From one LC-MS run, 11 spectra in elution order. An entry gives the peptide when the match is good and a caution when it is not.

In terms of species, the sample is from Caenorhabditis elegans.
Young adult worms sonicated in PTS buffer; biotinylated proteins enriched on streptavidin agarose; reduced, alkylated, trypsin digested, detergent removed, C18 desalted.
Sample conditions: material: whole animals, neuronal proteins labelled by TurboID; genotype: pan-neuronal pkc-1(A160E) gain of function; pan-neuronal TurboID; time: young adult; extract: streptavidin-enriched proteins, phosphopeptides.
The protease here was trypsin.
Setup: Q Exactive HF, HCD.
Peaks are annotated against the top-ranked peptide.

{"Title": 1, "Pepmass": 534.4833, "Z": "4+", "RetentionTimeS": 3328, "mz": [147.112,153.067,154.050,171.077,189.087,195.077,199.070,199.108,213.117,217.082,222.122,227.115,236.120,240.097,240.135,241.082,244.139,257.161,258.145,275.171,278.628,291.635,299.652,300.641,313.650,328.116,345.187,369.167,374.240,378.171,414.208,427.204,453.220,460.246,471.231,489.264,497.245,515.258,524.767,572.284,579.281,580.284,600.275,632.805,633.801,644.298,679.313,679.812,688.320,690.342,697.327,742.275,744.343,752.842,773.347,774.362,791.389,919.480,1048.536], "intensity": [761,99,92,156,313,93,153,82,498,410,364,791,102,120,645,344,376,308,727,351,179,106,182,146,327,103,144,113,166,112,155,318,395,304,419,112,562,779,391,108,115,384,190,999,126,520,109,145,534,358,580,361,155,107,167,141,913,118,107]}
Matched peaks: 147.112 y1, 275.171 y2, 374.240 y3, 489.264 y4, 690.342 y6, 791.389 y7, 919.480 y8, 460.246 y8++, 1048.536 y9, 524.767 y9++, 632.805 y11++, 697.327 y12++, 244.139 b2, 345.187 b3, 742.275 b6, 257.161 y2-H2O, 258.145 y2-NH3, 774.362 y7-NH3, 580.284 y10-H2O++, 688.320 y12-H2O++, 752.842 y13-H2O++, 227.115 b2-NH3, 414.208 b4-H3PO4, 515.258 b5-H3PO4, 644.298 b6-H3PO4, 773.347 b7-H3PO4, 171.077 int. TS-H2O, 189.087 int. TS, 199.070 int. ES-H2O, 217.082 int. ES
Candidates:
1) SRTS[Phospho]TEESEEKTSNDVQK | probable, 85%
2) SRTST[Phospho]EESEEKTSNDVQK | outside chance, 5%
3) SRT[Phospho]STEESEEKTSNDVQK | outside chance, 5%
Formula: C80H136N25O41P | Taxon: Caenorhabditis elegans

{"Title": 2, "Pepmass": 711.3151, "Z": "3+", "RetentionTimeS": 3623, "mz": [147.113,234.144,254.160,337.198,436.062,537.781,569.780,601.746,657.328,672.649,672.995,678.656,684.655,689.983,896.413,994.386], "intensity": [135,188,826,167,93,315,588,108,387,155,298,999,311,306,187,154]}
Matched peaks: 147.113 y1, 234.144 y2, 569.780 y10++, 254.160 b2, 994.386 b8, 537.781 y10-CH4SO++, 337.198 b3-H3PO4, 896.413 b8-H3PO4, 678.656 parent-H3PO4+++, 689.983 parent-CH4SO+++
Candidates:
1) RPT[Phospho]VDTEDQRSEVSAM[Oxidation]SK | favoured, 65%
2) RPTVDT[Phospho]EDQRSEVSAM[Oxidation]SK | outside chance, 25%
Taxon: Caenorhabditis elegans

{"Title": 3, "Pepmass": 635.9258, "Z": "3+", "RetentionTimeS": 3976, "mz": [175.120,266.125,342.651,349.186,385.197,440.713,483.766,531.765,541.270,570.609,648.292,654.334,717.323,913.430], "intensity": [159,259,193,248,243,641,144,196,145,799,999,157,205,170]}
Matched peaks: 175.120 y1, 349.186 y3, 648.292 y6, 266.125 b2, 342.651 b6++, 717.323 y7-H3PO4, 440.713 b8-H3PO4++
Candidates:
1) HQHHSGIT[Phospho]LS[Phospho]PSDSSR | uncertain, 50%
2) HQHHS[Phospho]GITLS[Phospho]PSDSSR | uncertain, 40%
Taxon: Caenorhabditis elegans

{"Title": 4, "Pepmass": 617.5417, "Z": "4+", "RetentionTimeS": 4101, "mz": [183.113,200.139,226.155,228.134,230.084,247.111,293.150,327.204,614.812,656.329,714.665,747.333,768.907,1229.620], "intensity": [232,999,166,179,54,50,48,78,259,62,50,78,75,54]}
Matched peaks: 614.812 y10++, 747.333 y18+++, 228.134 b2, 327.204 b3, 656.329 y11-H3PO4++, 768.907 y13-H3PO4++, 200.139 a2, 226.155 int. PK, 247.111 int. VM[Oxidation]
Candidates:
1) NLVM[Oxidation]EETPKT[Phospho]PEQEKEQNVK | favoured, 80%
2) NLVM[Oxidation]EET[Phospho]PKTPEQEKEQNVK | outside chance, 5%
Taxon: Caenorhabditis elegans

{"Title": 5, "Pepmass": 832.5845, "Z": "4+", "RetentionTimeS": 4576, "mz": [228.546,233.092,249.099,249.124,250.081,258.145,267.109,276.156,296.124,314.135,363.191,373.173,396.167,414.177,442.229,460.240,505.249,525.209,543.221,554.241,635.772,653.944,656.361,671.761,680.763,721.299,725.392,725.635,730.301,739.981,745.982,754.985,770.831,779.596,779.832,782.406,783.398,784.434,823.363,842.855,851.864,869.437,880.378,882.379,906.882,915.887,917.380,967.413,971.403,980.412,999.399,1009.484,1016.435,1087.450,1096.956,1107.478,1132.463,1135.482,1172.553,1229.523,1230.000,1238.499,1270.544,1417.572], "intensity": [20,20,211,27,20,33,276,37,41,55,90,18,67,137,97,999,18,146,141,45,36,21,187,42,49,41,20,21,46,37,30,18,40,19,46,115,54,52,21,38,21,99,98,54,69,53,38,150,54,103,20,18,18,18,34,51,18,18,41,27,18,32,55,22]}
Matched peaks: 276.156 y2, 363.191 y3, 460.240 y4, 656.361 y6, 823.363 y7, 880.378 y8, 967.413 y9, 267.109 b2, 414.177 b3, 543.221 b4, 680.763 b11++, 730.301 b12++, 779.832 b13++, 851.864 b15++, 915.887 b16++, 980.412 b17++, 653.944 b17+++, 258.145 y2-H2O, 442.229 y4-H2O, 782.406 y8-H3PO4, 869.437 y9-H3PO4, 1107.478 y11-H3PO4, 554.241 y11-H3PO4++, 1270.544 y12-H3PO4, 635.772 y12-H3PO4++, 1087.450 y20-H2O++, 249.099 b2-H2O, 396.167 b3-H2O, 525.209 b4-H2O, 671.761 b11-H2O++, 721.299 b12-H2O++, 770.831 b13-H2O++, 842.855 b15-H2O++, 906.882 b16-H2O++, 971.403 b17-H2O++, 296.124 int. PSE-H2O, 314.135 int. PSE
Candidates:
1) EHFEPEDDHSHVVGSQEYS[Phospho]ASGS[Phospho]PVPSEK | probable, 95%
Formula: C135H197N37O58P2 | Taxon: Caenorhabditis elegans

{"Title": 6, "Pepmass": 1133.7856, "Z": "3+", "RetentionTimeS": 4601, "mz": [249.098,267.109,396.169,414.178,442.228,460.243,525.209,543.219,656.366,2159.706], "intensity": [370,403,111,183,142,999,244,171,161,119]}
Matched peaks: 460.243 y4, 656.366 y6, 267.109 b2, 414.178 b3, 543.219 b4, 442.228 y4-H2O, 249.098 b2-H2O, 396.169 b3-H2O, 525.209 b4-H2O
Candidates:
1) EHFEPEDDHS[Phospho]HVVESQEYSASGS[Phospho]PVPSEK | outside chance, 10%
2) EHFEPEDDHSHVVESQEYS[Phospho]ASGS[Phospho]PVPSEK | outside chance, 10%
3) EHFEPEDDHSHVVESQEYSAS[Phospho]GS[Phospho]PVPSEK | outside chance, 10%
4) EHFEPEDDHSHVVES[Phospho]QEYSASGS[Phospho]PVPSEK | outside chance, 5%

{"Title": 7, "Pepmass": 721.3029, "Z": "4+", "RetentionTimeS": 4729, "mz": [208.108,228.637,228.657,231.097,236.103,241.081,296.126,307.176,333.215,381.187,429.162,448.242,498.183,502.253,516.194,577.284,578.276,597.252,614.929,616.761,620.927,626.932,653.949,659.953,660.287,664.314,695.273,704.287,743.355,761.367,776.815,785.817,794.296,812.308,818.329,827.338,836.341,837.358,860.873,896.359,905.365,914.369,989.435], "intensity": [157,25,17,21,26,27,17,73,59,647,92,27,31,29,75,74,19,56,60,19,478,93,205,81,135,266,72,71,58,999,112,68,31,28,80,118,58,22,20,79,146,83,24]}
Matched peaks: 333.215 y3, 448.242 y4, 577.284 y5, 664.314 y6, 761.367 y7, 381.187 y7++, 812.308 b7, 704.287 b12++, 785.817 b13++, 836.341 b14++, 743.355 y7-H2O, 597.252 y11-H2O++, 241.081 b2-H2O, 794.296 b7-H2O, 776.815 b13-H2O++, 827.338 b14-H2O++, 914.369 b16-H3PO4++, 231.097 a2, 429.162 int. PSED, 516.194 int. PSEDS
Candidates:
1) EEDDSHVIESHEYTSS[Phospho]PVPSEDSVK | favoured, 65%
2) EEDDSHVIESHEYTS[Phospho]SPVPSEDSVK | outside chance, 15%

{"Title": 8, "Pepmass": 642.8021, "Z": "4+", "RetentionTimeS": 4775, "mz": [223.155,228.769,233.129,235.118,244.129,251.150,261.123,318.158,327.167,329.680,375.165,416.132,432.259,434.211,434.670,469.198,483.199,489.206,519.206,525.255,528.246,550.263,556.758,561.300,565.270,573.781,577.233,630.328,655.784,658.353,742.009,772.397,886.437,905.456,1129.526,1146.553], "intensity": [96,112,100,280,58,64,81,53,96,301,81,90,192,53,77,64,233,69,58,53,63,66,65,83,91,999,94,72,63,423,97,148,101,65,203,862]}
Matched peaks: 432.259 y3, 561.300 y4, 658.353 y5, 329.680 y5++, 772.397 y6, 886.437 y7, 525.255 y8++, 1146.553 y9, 573.781 y9++, 630.328 y10++, 244.129 b3, 1129.526 y9-NH3, 565.270 y9-NH3++, 327.167 b4-H3PO4, 223.155 int. HI-CO, 233.129 int. PY-CO, 235.118 int. PH, 251.150 int. HI, 261.123 int. PY, 375.165 int. PYN, 416.132 int. T[Phospho]PH, 550.263 int. PSEVH
Candidates:
1) GVST[Phospho]PHTPSEVHIPYNNPEKER | uncertain, 40%
2) GVSTPHT[Phospho]PSEVHIPYNNPEKER | outside chance, 30%
3) GVSTPHTPS[Phospho]EVHIPYNNPEKER | outside chance, 10%
Taxon: Caenorhabditis elegans

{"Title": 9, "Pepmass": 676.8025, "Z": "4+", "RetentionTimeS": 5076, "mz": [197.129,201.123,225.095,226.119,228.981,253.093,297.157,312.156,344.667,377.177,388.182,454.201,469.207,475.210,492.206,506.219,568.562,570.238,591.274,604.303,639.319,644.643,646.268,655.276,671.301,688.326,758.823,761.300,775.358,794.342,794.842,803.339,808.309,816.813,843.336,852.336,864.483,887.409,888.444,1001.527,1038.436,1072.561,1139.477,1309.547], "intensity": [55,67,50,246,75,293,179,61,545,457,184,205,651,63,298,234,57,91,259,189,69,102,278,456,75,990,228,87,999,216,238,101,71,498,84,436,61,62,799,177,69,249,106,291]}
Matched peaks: 377.177 y3, 492.206 y4, 591.274 y5, 688.326 y6, 344.667 y6++, 775.358 y7, 388.182 y7++, 888.444 y8, 1001.527 y9, 1072.561 y10, 253.093 b2, 1038.436 b8, 1139.477 b9, 570.238 b9++, 816.813 b13++, 852.336 b14++, 568.562 b14+++, 671.301 y6-NH3, 1309.547 b11-H3PO4, 655.276 b11-H3PO4++, 808.309 b13-NH3++, 803.339 b14-H3PO4++, 843.336 b14-H2O++, 225.095 a2, 197.129 int. PV, 201.123 int. LS, 226.119 int. PQ, 297.157 int. PQA, 312.156 int. PVD
Candidates:
1) DHDQERQETST[Phospho]PQAILSPVDSDR | favoured, 65%
2) DHDQERQETS[Phospho]TPQAILSPVDSDR | outside chance, 30%
Taxon: Caenorhabditis elegans

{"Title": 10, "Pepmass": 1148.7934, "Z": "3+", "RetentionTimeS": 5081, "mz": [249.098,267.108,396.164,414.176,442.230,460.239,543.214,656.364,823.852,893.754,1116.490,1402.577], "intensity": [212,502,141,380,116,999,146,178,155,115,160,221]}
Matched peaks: 460.239 y4, 656.364 y6, 267.108 b2, 414.176 b3, 543.214 b4, 442.230 y4-H2O, 249.098 b2-H2O, 396.164 b3-H2O
Candidates:
1) EHFEPEDDHS[Phospho]PVVQTQEYSASES[Phospho]PVPSEK | outside chance, 10%
2) EHFEPEDDHSPVVQTQEYS[Phospho]ASES[Phospho]PVPSEK | outside chance, 10%
3) EHFEPEDDHSPVVQTQEYSAS[Phospho]ES[Phospho]PVPSEK | outside chance, 10%
4) EHFEPEDDHSPVVQTQEY[Phospho]SASES[Phospho]PVPSEK | outside chance, 5%

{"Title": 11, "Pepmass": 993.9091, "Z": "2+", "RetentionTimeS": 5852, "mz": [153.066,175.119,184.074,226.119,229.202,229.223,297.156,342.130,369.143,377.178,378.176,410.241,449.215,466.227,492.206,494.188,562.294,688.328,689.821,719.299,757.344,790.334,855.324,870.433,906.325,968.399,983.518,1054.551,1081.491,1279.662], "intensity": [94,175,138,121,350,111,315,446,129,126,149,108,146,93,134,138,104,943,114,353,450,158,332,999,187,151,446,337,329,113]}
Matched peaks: 175.119 y1, 377.178 y3, 492.206 y4, 688.328 y6, 855.324 y7, 1081.491 y9, 342.130 b3, 906.325 b8, 757.344 y7-H3PO4, 870.433 y8-H3PO4, 983.518 y9-H3PO4, 1054.551 y10-H3PO4, 1279.662 y12-H3PO4, 226.119 int. PQ, 297.156 int. PQA, 410.241 int. PQAI
Candidates:
1) [Gln->pyro-Glu]-QETST[Phospho]PQAILS[Phospho]PVDSDR | favoured, 70%
2) [Gln->pyro-Glu]-QETS[Phospho]TPQAILS[Phospho]PVDSDR | outside chance, 25%
Taxon: Caenorhabditis elegans